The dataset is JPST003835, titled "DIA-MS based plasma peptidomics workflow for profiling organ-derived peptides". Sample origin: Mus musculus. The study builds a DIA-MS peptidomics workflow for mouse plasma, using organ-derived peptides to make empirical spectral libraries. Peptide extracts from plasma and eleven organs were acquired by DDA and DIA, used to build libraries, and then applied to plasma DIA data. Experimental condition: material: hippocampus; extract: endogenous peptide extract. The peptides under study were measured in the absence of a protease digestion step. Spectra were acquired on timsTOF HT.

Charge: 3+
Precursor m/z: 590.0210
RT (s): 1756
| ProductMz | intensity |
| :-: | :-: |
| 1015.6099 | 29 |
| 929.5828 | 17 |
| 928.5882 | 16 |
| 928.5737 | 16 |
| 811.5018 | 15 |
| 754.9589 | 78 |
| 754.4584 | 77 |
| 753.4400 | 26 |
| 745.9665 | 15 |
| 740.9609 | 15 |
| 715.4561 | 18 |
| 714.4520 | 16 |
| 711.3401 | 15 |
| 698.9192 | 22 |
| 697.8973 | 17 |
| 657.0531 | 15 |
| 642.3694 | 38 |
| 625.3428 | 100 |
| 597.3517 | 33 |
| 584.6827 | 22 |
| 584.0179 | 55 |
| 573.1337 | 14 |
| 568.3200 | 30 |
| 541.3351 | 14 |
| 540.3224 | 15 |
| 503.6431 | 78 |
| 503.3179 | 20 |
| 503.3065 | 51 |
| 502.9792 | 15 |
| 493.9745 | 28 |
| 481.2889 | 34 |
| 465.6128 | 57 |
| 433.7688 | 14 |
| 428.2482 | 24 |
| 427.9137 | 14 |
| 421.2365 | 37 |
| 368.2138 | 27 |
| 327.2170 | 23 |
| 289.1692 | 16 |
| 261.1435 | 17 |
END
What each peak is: 261.1435 -> y2+ +LE, 714.4520 -> y6+, 928.5882 -> y8+ +TL, 1015.6099 -> y9+ +S, 327.2170 -> b3+ +RGL, 481.2889 -> b5+ +PG, 568.3200 -> b6+ +S, 625.3428 -> b7+ +G, 753.4400 -> b8+ +K, 754.4584 -> b15++, 368.2138 -> b8-H2O++, 540.3224 -> a6+, 597.3517 -> a7+, 584.0179 -> prec-H2O+++, 754.9589 -> b15++ isotope
Peptide matches: {"RGLPGSGKSTLARLILE": 0.99}
Modified residues: none
Error: +2.5 ppm
Intensity explained: 49%
Cleavages seen: 8 of 16
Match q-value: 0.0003
Protein match: 2',3'-cyclic-nucleotide 3'-phosphodiesterase (Cnp, P16330)
Location: 56-72
Organism: Mus musculus
Neutral mass: 1767.041 Da